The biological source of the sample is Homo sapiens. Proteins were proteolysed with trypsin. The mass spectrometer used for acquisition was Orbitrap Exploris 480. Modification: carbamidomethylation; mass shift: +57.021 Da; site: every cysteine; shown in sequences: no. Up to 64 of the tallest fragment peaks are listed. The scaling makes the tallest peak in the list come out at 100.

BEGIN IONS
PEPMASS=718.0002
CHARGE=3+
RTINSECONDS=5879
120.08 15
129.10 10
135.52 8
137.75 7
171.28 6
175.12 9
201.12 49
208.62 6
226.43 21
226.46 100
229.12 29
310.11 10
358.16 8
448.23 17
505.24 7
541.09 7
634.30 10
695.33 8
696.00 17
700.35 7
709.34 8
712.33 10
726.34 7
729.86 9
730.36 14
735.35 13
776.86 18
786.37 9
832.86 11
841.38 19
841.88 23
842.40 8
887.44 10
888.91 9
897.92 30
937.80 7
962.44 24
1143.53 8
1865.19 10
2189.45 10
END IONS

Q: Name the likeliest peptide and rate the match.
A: DLELETNGRDHHTADLCR, 0.99

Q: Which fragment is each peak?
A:
* 175.12 = y1
* 201.12 = a2
* 229.12 = b2
* 358.16 = b3
* 448.23 = y3
* 505.24 = y8^2+
* 634.30 = y5
* 712.33 = precursor-NH3^3+
* 726.34 = y12^2+
* 735.35 = y6
* 776.86 = y13^2+
* 786.37 = b14-H2O^2+
* 832.86 = y14-NH3^2+
* 841.38 = y14^2+
* 841.88 = y14^2+ 13C
* 888.91 = y15-H2O^2+
* 897.92 = y15^2+
* 962.44 = y16^2+
* 1143.53 = b10

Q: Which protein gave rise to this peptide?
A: Protein-glutamine gamma-glutamyltransferase 2 (TGM2, P21980), residues 11 to 28.

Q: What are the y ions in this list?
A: y1, y3, y5, y6, y8, y12, y13, y14, y15 and y16.

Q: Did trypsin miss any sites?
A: 1 left uncut: after R9.

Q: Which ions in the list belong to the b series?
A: b2, b3 and b10.